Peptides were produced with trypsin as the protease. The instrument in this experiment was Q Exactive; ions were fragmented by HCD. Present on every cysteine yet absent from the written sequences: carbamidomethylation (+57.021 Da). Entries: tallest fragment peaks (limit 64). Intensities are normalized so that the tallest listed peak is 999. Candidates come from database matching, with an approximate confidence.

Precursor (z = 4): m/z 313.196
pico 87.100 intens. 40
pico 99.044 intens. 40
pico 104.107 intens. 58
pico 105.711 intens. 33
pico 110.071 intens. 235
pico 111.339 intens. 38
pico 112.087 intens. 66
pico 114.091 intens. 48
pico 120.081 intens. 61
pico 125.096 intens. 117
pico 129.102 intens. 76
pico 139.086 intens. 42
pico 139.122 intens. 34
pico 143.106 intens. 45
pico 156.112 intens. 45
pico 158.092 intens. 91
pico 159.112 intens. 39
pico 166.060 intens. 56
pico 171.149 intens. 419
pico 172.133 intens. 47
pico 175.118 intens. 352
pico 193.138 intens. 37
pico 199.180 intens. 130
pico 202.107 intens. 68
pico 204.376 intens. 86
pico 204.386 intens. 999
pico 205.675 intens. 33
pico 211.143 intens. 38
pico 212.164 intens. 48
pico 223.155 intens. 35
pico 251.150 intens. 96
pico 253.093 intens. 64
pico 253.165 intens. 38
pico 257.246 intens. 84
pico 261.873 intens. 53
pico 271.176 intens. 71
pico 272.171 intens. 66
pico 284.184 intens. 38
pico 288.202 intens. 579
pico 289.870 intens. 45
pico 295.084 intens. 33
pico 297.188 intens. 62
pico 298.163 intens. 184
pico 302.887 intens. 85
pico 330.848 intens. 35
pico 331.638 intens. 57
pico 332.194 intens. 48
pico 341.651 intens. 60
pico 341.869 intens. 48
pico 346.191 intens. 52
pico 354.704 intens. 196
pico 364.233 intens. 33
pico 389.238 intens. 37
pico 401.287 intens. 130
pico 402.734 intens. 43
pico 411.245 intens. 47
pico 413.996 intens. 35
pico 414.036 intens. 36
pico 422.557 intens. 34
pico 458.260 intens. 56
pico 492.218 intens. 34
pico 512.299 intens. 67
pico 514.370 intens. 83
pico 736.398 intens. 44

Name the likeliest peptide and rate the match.
LLHDKELLLR [99%]

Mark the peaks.
288.202 = y2, 175.118 = y1, 110.071 = imm. H, 401.287 = y3, 199.180 = a2, 158.092 = y1-NH3, 514.370 = y4, 271.176 = y2-NH3, 512.299 = y8++, 112.087 = imm. R-NH3, 341.869 = y8+++, 736.398 = b6, 364.233 = b3

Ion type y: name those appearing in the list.
y1, y2, y3, y4 and y8.